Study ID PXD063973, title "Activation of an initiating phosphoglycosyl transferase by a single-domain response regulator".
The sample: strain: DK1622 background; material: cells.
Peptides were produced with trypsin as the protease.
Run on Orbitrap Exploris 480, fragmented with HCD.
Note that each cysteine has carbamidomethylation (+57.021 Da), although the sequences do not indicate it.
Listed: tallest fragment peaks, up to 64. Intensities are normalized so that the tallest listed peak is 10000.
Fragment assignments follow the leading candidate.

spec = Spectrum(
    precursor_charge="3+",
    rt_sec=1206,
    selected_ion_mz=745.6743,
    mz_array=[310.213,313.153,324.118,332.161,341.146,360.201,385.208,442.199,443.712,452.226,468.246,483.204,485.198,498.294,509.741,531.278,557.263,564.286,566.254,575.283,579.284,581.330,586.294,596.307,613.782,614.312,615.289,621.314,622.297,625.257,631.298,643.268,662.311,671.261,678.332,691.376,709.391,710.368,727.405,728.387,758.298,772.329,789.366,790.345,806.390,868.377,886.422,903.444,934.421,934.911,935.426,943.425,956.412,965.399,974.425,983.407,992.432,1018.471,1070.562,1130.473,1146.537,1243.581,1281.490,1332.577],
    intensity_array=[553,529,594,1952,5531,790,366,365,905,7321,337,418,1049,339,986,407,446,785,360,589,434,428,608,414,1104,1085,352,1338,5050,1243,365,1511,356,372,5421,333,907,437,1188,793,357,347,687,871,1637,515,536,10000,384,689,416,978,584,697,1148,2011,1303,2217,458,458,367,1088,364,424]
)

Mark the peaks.
360.20 y3, 564.29 y5, 621.31 y6, 678.33 y7, 806.39 y8, 903.44 y9, 452.23 y9^2, 1018.47 y10, 509.74 y10^2, 1146.54 y11, 1243.58 y12, 622.30 y12^2, 943.43 y20^2, 575.28 b6, 662.31 b7, 992.43 b11, 1332.58 b14, 789.37 y8-17, 886.42 y9-17, 443.71 y9-17^2, 613.78 y12-17^2, 934.42 y20-18^2, 934.91 y20-17^2, 332.16 b3-18, 974.43 b11-18, 313.15 int. PGAS, 341.15 int. PQD, 485.20 int. PGASGN[Deamidated], 566.25 int. PQDPQ

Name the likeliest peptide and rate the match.
TTFPGASGN[Deamidated]GTPQDPQGGGFGQR
Confidence: good
Other contenders: none